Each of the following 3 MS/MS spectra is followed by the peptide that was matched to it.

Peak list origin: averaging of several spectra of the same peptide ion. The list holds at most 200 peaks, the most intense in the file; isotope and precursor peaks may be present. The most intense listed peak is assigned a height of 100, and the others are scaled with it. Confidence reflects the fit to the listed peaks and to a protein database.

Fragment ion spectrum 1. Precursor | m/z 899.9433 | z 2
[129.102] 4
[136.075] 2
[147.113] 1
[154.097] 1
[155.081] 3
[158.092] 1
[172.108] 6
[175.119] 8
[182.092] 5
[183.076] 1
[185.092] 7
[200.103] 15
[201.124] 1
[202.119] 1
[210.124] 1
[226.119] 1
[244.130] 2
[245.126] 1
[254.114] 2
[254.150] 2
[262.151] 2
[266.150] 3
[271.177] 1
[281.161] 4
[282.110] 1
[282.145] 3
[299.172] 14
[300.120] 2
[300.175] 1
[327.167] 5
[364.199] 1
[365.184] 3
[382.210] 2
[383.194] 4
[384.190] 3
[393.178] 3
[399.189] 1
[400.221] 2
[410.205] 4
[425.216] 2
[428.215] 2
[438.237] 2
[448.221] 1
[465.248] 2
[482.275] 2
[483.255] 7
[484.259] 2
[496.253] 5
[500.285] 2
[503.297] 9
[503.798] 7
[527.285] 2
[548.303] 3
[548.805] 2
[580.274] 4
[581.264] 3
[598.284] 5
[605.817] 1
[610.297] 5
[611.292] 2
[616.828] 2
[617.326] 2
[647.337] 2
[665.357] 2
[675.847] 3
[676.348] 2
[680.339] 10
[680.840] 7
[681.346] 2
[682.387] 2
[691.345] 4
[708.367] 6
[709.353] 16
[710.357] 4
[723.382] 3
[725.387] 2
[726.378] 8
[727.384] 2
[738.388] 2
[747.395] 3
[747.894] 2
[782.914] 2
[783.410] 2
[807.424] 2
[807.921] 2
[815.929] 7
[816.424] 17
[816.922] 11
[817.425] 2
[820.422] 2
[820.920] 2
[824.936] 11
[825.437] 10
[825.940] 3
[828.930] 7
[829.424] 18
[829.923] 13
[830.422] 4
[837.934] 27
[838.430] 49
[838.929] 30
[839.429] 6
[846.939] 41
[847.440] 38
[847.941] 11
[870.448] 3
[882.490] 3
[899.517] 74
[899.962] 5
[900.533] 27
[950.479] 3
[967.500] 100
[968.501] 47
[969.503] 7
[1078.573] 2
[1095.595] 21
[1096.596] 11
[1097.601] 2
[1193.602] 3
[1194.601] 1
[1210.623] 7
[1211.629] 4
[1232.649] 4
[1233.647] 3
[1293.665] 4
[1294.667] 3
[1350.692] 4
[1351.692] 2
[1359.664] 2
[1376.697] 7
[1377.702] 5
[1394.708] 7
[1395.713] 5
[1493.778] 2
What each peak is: 136.075 (imm. Y), 158.092 (y1-NH3+), 172.108 (a2+), 175.119 (y1+), 182.092 (b2-H2O+), 183.076 (b2-NH3+), 200.103 (b2+), 245.126 (y2-NH3+), 262.151 (y2+), 271.177 (a3+), 281.161 (b3-H2O+), 282.145 (b3-NH3+), 299.172 (b3+), 300.175 (b3+ iso1), 425.216 (y3+), 496.253 (y4+), 548.303 (y9++), 548.805 (y9++ iso1), 605.817 (y10++), 610.297 (y5+), 611.292 (y5+ iso1), 723.382 (y6+), 870.448 (y7+), 950.479 (y8-NH3+), 967.500 (y8+), 968.501 (y8+ iso1), 969.503 (y8+ iso2), 1078.573 (y9-NH3+), 1095.595 (y9+), 1096.596 (y9+ iso1), 1097.601 (y9+ iso2), 1193.602 (y10-NH3+), 1194.601 (y10-NH3+ iso1), 1210.623 (y10+), 1211.629 (y10+ iso1), 1293.665 (y11-CH4SO+), 1294.667 (y11-CH4SO+ iso1)
Potential peptides:
1) QAVT[Acetyl]M[Oxidation]DKPFLNAYSR (confidence 99%)
Modified residues: acetylation on T4 and oxidation on M5; Chemical formula: C79H123N21O25S; Residues whose order the peaks leave open: Q1-A2, T4-M5

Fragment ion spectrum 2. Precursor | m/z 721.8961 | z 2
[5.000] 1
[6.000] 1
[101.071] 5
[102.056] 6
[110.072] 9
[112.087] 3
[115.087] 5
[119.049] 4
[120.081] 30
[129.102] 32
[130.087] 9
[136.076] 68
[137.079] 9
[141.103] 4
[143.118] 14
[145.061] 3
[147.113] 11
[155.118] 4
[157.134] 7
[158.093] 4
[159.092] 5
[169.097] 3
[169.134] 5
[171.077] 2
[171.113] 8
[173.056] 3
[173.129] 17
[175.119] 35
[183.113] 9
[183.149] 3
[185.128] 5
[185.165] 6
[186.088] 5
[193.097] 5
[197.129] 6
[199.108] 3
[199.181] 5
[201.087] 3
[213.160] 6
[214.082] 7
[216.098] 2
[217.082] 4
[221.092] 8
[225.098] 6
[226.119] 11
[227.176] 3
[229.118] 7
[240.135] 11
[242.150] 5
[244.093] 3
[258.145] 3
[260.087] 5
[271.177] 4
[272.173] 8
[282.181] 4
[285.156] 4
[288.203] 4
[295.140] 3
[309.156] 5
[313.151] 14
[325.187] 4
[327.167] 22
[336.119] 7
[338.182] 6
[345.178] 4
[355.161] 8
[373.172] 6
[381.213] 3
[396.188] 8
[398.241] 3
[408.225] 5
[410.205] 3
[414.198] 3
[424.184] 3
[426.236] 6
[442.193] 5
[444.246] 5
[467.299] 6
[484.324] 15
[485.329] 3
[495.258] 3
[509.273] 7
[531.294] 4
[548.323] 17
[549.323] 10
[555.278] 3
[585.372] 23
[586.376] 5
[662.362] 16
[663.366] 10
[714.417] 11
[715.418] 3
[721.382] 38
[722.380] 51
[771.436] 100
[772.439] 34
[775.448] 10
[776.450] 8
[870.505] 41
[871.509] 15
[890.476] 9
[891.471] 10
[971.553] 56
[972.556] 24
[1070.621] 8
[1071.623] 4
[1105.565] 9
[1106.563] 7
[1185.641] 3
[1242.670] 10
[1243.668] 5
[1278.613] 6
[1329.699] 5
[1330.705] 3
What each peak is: 102.056 (imm. E), 112.087 (imm. R-NH3), 145.061 (int SG), 158.093 (y1-NH3+), 169.134 (int PV-CO), 171.113 (int TP-CO), 173.056 (int GS[Formyl]), 173.129 (a2+), 175.119 (y1+), 183.113 (b2-H2O+), 185.165 (int VI-CO), 197.129 (int PV), 199.108 (int TP), 213.160 (int VI), 240.135 (b3-H2O+), 258.145 (b3+), 260.087 (int SGS[Formyl]), 271.177 (y2-NH3+), 288.203 (y2+), 345.178 (a4+), 355.161 (b4-H2O+), 373.172 (b4+), 467.299 (y4-NH3+), 484.324 (y4+), 485.329 (y4+ iso1), 555.278 (b6-H2O+), 585.372 (y5+), 586.376 (y5+ iso1), 714.417 (y6+), 715.418 (y6+ iso1), 771.436 (y7+), 772.439 (y7+ iso1), 870.505 (y8+), 871.509 (y8+ iso1), 971.553 (y9+), 972.556 (y9+ iso1), 1070.621 (y10+), 1071.623 (y10+ iso1), 1185.641 (y11+), 1242.670 (y12+), 1243.668 (y12+ iso1), 1329.699 (y13+), 1330.705 (y13+ iso1)
Potential peptides:
1) LSGS[Formyl]VTVGETPVIR (confidence 99%)
Modified residues: formylation on S4; Chemical formula: C62H107N17O22; Residues whose order the peaks leave open: P11-V12

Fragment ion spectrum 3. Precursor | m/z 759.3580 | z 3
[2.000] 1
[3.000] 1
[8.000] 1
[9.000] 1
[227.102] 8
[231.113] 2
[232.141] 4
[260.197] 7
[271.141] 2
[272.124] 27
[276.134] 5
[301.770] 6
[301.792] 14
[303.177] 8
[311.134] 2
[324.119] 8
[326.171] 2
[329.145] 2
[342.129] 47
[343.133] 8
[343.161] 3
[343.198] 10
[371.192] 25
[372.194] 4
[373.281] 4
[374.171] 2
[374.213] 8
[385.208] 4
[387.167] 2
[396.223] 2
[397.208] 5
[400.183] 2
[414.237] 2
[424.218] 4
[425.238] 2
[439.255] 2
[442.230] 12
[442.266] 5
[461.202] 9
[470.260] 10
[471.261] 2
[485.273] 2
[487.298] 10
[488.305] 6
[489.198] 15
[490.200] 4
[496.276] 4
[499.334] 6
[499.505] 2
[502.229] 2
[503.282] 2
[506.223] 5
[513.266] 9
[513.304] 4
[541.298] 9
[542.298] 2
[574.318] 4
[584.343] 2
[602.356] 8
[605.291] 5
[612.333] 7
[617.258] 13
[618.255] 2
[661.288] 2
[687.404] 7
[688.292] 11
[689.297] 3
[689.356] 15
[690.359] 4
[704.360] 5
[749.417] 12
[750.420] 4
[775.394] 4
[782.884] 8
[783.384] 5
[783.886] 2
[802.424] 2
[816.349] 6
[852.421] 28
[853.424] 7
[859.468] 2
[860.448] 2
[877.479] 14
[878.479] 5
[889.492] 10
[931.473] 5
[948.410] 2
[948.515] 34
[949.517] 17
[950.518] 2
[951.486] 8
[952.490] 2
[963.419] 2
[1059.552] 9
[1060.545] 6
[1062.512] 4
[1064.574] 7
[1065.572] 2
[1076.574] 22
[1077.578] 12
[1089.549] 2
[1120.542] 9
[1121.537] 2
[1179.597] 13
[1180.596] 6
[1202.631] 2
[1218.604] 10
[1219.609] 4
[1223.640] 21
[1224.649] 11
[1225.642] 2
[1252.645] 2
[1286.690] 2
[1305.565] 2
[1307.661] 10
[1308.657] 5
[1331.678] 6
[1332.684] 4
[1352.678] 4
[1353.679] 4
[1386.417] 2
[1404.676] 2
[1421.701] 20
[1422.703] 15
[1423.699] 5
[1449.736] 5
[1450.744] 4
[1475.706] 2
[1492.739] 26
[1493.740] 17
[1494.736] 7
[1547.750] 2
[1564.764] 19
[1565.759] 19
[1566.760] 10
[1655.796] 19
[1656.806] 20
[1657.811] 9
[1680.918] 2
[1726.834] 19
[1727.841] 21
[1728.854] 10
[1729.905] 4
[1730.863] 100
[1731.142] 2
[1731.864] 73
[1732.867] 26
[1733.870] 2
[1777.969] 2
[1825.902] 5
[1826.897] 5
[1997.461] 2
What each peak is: 232.141 (y2+), 272.124 (b3+), 303.177 (y3+), 343.198 (a4+), 371.192 (b4+), 372.194 (b4+ iso1), 374.213 (y4+), 385.208 (int DVVA), 442.266 (a5+), 470.260 (b5+), 471.261 (b5+ iso1), 487.298 (y5+), 488.305 (y5+ iso1), 513.304 (a6+), 541.298 (b6+), 542.298 (b6+ iso1), 689.356 (y7+), 690.359 (y7+ iso1), 852.421 (y8+), 853.424 (y8+ iso1), 951.486 (y9+), 952.490 (y9+ iso1), 1064.574 (y10+), 1065.572 (y10+ iso1), 1179.597 (y11+), 1180.596 (y11+ iso1), 1307.661 (y12+), 1308.657 (y12+ iso1), 1404.676 (y13-NH3+), 1421.701 (y13+), 1422.703 (y13+ iso1), 1423.699 (y13+ iso2), 1475.706 (y14-NH3+), 1492.739 (y14+), 1493.740 (y14+ iso1), 1494.736 (y14+ iso2)
Potential peptides:
1) GVDVVAY[Phospho]ANQDLVYSDLAAGR (confidence 98%)
Modified residues: phosphorylation on Y7; Chemical formula: C96H151N26O36P; Residues whose order the peaks leave open: G1-D3, S15-D16, G20-R21

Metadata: Taxonomy: Escherichia coli. Fragmentation method: HCD.